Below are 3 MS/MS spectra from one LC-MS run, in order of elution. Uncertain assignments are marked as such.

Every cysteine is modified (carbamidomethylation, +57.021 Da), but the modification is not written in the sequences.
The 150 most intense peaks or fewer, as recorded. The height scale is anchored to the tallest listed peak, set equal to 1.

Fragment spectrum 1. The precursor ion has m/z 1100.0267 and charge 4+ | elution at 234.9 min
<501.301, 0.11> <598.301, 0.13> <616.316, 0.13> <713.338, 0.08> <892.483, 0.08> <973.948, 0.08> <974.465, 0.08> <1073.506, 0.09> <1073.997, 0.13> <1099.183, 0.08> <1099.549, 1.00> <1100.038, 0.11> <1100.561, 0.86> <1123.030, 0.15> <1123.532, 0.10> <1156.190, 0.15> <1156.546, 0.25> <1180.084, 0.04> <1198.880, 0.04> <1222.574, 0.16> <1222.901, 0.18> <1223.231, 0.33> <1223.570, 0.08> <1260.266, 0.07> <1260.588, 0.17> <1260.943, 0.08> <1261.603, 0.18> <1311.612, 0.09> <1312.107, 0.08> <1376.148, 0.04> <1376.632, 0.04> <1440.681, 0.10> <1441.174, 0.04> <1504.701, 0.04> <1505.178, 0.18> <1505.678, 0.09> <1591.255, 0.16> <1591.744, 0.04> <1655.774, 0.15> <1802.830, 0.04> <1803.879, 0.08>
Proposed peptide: SLGMQVIAEGVETAEQETYIVAQGCHEGQGYHYSKPLSAR with an M+3 precursor (0.55)
Neutral mass: 4396.078 Da (M+3 peak)
Ion assignments: 973.948 -> y_17^2, 1073.506 -> y_19^2, 1123.030 -> y_20^2, 1311.612 -> y_23^2, 1376.148 -> y_24^2, 1504.701 -> y_26^2, 1198.880 -> y_32^3, 1222.574 -> y_33^3, 1260.266 -> y_34^3, 616.316 -> b_6, 598.301 -> b_6-H2O, 1123.532 -> y_20^2+i, 1222.901 -> y_33^3+i, 1223.231 -> y_33^3+2i, 1223.570 -> y_33^3+3i, 1312.107 -> y_23^2+i

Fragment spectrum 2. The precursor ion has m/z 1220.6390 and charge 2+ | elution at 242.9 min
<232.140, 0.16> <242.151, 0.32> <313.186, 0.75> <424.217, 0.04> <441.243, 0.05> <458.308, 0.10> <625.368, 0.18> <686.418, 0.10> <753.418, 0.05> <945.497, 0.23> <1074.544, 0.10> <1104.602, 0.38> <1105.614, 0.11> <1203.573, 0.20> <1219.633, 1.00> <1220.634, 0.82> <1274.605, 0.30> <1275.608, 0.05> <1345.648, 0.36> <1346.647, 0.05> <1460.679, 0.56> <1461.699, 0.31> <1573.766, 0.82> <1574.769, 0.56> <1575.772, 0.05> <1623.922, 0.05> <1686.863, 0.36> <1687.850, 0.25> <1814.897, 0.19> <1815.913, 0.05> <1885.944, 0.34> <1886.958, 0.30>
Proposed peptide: LQALQAQILDAAEESGDLDLLGR with an M+1 precursor (0.99)
Calculated monoisotopic mass: 2438.2653 Da; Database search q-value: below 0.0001; Source protein: Molybdate transport regulator (modR, Q88QX4); Residues: 88-110; Neutral mass: 2439.263 Da (M+1 peak)
Ion assignments: 232.140 -> y_2, 458.308 -> y_4, 686.418 -> y_6, 945.497 -> y_9, 1074.544 -> y_10, 1203.573 -> y_11, 1274.605 -> y_12, 1345.648 -> y_13, 1460.679 -> y_14, 1573.766 -> y_15, 1686.863 -> y_16, 1814.897 -> y_17, 1885.944 -> y_18, 242.151 -> b_2, 313.186 -> b_3, 625.368 -> b_6, 753.418 -> b_7, 441.243 -> int(QALQ), 1275.608 -> y_12+i, 1346.647 -> y_13+i, 1574.769 -> y_15+i, 1575.772 -> y_15+2i, 1815.913 -> y_17+i, 1886.958 -> y_18+i

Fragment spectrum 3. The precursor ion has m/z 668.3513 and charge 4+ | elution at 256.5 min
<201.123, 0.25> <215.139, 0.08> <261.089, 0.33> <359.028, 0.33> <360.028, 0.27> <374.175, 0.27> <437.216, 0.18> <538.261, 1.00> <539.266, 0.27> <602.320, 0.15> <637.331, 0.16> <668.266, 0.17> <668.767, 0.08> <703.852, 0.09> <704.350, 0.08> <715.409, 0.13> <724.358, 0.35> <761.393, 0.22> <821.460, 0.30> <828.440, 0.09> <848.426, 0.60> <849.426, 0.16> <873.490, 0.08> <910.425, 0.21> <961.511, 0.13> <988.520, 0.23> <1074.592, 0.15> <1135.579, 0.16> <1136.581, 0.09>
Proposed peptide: ELVGHDPAAANVVIM[Oxidation]SVVVDPAHQGK with an M+1 precursor (0.50)
Neutral mass: 2669.376 Da (M+1 peak)
Ion assignments: 637.331 -> y_6, 961.511 -> y_19^2, 538.261 -> b_11^2, 215.139 -> a_2

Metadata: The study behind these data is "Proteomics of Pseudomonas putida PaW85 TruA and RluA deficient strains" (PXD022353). Sample origin: Pseudomonas putida KT2440. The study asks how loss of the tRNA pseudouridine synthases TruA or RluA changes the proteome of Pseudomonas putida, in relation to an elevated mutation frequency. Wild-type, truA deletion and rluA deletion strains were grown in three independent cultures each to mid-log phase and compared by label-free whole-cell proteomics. Sample conditions: strain: PaW85 (KT2440 isogenic); material: whole cells; genotype: wild type; medium: M9 glucose + casamino acids; time: mid-log phase. Peptides were produced with trypsin as the protease. Instrument for these spectra: LTQ Orbitrap XL.